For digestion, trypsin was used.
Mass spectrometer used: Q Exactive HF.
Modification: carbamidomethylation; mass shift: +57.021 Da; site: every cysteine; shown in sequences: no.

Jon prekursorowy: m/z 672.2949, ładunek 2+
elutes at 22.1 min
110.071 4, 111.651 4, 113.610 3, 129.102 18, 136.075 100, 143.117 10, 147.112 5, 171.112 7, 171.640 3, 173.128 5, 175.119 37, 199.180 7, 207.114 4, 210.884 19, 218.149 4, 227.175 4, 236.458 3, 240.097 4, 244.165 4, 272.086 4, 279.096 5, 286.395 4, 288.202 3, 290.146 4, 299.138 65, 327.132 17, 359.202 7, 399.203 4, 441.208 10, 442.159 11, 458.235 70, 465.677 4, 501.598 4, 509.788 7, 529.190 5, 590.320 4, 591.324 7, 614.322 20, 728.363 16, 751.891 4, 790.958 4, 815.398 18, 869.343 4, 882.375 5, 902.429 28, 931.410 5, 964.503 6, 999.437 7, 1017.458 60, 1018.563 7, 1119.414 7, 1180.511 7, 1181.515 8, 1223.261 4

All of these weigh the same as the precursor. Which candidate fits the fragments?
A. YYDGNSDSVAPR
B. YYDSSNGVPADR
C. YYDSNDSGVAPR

B fits best.

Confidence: 99%
Ions assigned: y1 = 175.119, y2 = 290.146, y4 = 458.235, y6 = 614.322, y7 = 728.363, y8 = 815.398, y9 = 902.429, y10 = 1017.458, y11 = 1180.511, b2 = 327.132, b3 = 442.159, b4 = 529.190, y4-NH3 = 441.208, y8-H2O++ = 399.203, y10-H2O = 999.437, a2 = 299.138, int YD = 279.096, imm(Y) = 136.075, y11 isotope = 1181.515